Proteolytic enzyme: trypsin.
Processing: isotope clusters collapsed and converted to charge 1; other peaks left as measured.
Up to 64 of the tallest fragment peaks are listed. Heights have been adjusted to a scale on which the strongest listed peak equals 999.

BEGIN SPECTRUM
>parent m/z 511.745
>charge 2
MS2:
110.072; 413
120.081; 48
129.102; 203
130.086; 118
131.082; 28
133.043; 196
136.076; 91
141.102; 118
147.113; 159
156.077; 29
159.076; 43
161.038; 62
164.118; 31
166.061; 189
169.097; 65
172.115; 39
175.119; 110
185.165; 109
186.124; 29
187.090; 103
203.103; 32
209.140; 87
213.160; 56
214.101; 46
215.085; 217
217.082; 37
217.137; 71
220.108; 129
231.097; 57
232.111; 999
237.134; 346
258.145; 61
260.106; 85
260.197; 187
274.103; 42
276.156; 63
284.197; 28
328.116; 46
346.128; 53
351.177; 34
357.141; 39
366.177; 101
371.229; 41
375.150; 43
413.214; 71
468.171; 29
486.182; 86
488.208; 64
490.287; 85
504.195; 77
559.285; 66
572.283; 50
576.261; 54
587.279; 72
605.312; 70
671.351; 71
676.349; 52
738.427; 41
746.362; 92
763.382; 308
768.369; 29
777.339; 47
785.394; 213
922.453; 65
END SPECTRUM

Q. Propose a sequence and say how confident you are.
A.
  C[Carbamidomethyl]VSADTELK (confidence 0.99)

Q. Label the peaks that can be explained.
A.
- 147.113: y1+
- 260.197: y2+
- 490.287: y4+
- 605.312: y5+
- 676.349: y6+
- 763.382: y7+
- 260.106: b2+
- 129.102: y1-H2O+
- 130.086: y1-NH3+
- 371.229: y3-H2O+
- 237.134: y4-NH3++
- 746.362: y7-NH3+
- 133.043: a1+
- 232.111: a2+
- 131.082: internal SA-CO
- 159.076: internal SA
- 203.103: internal TE-CO
- 217.082: internal DT
- 231.097: internal TE
- 258.145: internal VSA
- 274.103: internal SAD
- 375.150: internal SADT

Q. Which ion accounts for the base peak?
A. For m/z 232.111, the assignment is a2+: the first 2 residues (CV), charge 1+, minus CO.

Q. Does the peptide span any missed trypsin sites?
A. There are none.

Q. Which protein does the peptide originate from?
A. Uncharacterized protein LOC118266665 isoform X1 (LOC118266665, A0A9R0D0C8, Spodoptera frugiperda), residues 172 to 180; it is shared, with other genes numbering 2.